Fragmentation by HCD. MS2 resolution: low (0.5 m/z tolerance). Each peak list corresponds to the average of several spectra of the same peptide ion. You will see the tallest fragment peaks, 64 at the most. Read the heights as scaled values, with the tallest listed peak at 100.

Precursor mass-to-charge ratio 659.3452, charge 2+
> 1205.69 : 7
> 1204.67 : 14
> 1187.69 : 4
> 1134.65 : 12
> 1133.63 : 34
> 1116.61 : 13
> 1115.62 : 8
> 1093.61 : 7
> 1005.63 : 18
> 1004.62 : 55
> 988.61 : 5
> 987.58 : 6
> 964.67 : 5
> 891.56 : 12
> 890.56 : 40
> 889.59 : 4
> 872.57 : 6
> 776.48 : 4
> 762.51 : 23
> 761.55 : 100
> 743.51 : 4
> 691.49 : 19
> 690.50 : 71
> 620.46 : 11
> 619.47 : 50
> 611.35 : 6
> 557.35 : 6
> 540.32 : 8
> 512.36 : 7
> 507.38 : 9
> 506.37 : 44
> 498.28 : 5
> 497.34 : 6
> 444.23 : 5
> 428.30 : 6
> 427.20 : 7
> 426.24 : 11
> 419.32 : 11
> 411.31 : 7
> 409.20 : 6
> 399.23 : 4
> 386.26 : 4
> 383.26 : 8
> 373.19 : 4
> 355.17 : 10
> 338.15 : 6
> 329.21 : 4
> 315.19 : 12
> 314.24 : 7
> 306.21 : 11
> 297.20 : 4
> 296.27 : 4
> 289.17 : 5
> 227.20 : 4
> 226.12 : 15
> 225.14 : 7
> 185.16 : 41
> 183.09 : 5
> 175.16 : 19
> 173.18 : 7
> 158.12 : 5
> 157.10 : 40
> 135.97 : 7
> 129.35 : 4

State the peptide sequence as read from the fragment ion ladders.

Precursor neutral mass is 1316.676 Da (m/z 659.3452, charge state 2+).

Starting from water plus a proton (19.018), the y series reads from the C-terminus:
y1 175.16: +156.14 = R
y2 306.21: +131.05 = M
y3 419.32: +113.11 = L/I
y4 506.37: +87.05 = S
y5 619.47: +113.10 = L/I
y6 690.50: +71.03 = A
y7 761.55: +71.05 = A
y8 890.56: +129.01 = E
y9 1004.62: +114.06 = N
y10 1133.63: +129.01 = E
y11 1204.67: +71.04 = A
From the last y ion to the whole peptide (MH+): 113.01 = L/I

From a start of one proton (1.007), the b ions read from the N-terminal end:
b2 185.16: +184.15 = maybe A + L/I, or P + S; order not shown
b3 314.24: +129.08 = E
b4 428.30: +114.06 = N
b5 557.35: +129.05 = E

The matched sequence, LAENEAALSLMR, has a theoretical mass of 1316.676 Da. Caveat: nothing in these steps tells L from I.

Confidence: very high
Marked peaks:
ion	m/z
y7+	761.55
y6+	690.50
y9+	1004.62
y5+	619.47
y4+	506.37
b2+	185.16
y8+	890.56
a2+ or y1-H2O+	157.10
y10+	1133.63
y7+ M+1	762.51
y6+ M+1	691.49
y1+	175.16
y9+ M+1	1005.63
y11+	1204.67
y10-NH3+	1116.61
y8+ M+1	891.56
y10+ M+1	1134.65
y3+	419.32
y5+ M+1	620.46
y2+	306.21
y4+ M+1	507.38
b5-NH3+	540.32
y10-H2O+ or a11+	1115.62
b3+	314.24
y11+ M+1	1205.69
b4-NH3+	411.31
y8-H2O+	872.57
b4+	428.30
y9-NH3+	987.58
b5+	557.35
b6-NH3+	611.35
y2-NH3+	289.17
y9-NH3+ M+1	988.61
y7-H2O+	743.51
y11-NH3+	1187.69
b3-NH3+	297.20
b3-H2O+	296.27